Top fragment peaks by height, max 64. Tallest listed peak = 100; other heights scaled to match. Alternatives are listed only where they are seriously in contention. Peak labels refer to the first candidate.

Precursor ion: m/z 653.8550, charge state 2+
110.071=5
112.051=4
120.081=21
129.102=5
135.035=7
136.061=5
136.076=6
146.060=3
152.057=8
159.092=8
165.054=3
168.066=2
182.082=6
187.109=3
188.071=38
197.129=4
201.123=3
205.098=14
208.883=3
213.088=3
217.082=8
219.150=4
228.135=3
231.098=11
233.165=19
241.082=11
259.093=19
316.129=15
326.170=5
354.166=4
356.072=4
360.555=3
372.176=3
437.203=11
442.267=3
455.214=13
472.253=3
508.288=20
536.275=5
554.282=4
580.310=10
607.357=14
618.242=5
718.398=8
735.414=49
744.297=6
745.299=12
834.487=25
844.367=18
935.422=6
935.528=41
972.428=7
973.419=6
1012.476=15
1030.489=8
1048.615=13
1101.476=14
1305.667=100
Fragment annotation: 182.082 is y(1)+ +Y; 508.288 is y(4)+ +ARV; 607.357 is y(5)+ +V; 735.414 is y(6)+ +Q; 834.487 is y(7)+ +V; 935.528 is y(8)+ +T; 1048.615 is y(9)+ +L; 259.093 is b(2)+ +EE; 372.176 is b(3)+ +L; 241.082 is b(2)-H2O+; 354.166 is b(3)-H2O+; 455.214 is b(4)-H2O+; 554.282 is b(5)-H2O+; 231.098 is a(2)+; 442.267 is int(LTVQ); 136.076 is immonium Y
Ranking: {"EELTVQVARVY": 0.99}
Chemical formula: C58H95N15O19 | Precursor mass error: +2.0 ppm | Explained intensity: 36% | Bonds covered: 7 of 10 | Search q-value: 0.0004 | Neutral mass: 1305.695 Da

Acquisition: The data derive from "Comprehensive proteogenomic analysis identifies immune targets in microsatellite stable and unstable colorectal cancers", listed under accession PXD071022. The biological source of the sample is Homo sapiens. The sample: material: primary tumor tissue (rectum); clinical group: rectum adenocarcinoma; extract: HLA class I peptides (W6/32 immunoprecipitation). These are peptides measured without any protease digest. Spectra were acquired on Orbitrap Ascend.